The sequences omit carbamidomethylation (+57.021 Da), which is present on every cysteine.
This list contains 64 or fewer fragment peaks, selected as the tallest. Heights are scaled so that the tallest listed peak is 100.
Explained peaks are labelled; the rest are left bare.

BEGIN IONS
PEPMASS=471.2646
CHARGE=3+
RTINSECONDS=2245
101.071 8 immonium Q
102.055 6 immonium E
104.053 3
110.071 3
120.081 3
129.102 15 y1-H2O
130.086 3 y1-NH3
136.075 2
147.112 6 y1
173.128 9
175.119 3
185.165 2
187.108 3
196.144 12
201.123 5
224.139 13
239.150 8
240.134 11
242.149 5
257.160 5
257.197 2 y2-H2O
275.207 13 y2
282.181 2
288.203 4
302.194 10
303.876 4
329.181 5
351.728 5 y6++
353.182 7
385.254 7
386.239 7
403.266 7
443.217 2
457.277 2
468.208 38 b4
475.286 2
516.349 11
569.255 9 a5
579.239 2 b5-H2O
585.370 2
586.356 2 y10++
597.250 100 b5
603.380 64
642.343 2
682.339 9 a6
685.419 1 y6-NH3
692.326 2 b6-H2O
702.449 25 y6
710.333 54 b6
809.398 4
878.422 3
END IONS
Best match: [-17.0265]-QENIELGEKLKK - 0.99
Molecular formula: C62H106N16O21
Precursor mass error: +0.1 ppm
Explained intensity: 57%
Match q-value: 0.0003
From protein: Gamma-taxilin (TXLNG, Q9NUQ3)
Protein's organism: Homo sapiens
Neutral mass: 1410.772 Da
Order not fixed by the main ion series: Q1-E2, N3-I4, G7-L10

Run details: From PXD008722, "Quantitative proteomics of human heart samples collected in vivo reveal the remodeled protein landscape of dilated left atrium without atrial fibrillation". Sampled organism(s): Homo sapiens. Digestion protease: trypsin. Fragment spectra were generated by HCD and measured on Q Exactive.